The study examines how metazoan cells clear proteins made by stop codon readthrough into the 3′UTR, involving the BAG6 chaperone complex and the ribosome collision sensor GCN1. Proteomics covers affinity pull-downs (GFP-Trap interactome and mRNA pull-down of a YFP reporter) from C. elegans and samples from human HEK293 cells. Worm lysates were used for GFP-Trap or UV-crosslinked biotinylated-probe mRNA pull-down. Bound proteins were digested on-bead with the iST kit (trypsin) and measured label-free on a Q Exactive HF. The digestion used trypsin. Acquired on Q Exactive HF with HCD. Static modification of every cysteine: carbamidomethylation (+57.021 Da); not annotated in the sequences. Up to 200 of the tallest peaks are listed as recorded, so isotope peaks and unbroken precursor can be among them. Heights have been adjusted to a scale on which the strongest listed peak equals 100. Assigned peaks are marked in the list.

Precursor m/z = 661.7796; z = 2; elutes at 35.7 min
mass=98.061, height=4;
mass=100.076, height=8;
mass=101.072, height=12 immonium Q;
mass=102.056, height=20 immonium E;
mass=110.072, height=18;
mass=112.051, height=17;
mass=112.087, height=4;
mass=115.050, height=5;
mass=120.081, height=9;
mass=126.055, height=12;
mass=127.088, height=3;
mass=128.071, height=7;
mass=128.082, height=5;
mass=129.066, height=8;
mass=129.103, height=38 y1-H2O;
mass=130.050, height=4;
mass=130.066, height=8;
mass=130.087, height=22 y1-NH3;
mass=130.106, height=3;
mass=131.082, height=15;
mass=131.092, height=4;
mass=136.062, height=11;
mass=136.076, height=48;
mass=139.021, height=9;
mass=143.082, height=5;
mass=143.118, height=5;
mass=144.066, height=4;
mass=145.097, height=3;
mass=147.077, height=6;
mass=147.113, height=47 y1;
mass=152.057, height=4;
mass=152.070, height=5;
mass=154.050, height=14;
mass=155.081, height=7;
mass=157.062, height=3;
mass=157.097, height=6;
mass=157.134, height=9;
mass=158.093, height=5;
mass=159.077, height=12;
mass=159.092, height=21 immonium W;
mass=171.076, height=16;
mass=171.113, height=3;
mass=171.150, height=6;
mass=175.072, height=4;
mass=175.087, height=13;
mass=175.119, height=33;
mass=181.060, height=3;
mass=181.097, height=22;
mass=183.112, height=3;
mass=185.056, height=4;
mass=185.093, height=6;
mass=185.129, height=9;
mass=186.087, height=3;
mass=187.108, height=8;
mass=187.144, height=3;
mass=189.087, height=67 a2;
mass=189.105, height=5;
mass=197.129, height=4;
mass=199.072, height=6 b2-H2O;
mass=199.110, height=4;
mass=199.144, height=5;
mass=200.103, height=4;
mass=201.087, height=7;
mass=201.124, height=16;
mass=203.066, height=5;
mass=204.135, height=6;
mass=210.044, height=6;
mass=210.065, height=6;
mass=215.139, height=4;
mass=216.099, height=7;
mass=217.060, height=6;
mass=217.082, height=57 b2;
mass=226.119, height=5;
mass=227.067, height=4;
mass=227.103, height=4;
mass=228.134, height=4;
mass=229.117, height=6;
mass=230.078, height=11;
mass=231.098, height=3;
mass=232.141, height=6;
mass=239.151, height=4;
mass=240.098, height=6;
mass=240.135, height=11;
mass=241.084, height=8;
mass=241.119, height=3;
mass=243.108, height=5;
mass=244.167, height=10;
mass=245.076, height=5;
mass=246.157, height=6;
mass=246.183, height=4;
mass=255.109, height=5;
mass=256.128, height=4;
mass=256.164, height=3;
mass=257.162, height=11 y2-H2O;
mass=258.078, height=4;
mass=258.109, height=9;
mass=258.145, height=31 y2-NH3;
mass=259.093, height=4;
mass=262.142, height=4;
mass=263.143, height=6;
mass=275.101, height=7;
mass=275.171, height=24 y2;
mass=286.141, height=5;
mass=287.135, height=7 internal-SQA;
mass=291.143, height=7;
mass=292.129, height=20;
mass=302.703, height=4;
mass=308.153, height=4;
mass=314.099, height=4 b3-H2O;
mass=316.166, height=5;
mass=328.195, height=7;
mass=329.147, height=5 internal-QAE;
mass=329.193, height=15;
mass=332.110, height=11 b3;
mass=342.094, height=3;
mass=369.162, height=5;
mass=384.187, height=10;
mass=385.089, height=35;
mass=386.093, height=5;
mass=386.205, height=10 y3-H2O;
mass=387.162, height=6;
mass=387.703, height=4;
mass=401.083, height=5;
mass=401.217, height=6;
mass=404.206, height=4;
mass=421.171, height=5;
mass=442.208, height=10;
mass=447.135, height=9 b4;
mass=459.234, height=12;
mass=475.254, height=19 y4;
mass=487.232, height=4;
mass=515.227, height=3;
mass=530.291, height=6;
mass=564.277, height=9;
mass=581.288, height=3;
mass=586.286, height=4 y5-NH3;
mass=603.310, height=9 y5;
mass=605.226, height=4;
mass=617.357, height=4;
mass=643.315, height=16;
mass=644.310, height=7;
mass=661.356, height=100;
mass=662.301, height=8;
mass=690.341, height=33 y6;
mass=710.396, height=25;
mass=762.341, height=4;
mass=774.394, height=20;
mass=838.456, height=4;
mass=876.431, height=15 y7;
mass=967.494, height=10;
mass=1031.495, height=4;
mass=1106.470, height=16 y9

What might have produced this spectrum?
SEDDWSQAEQK
Assignment confidence: very strong, 99%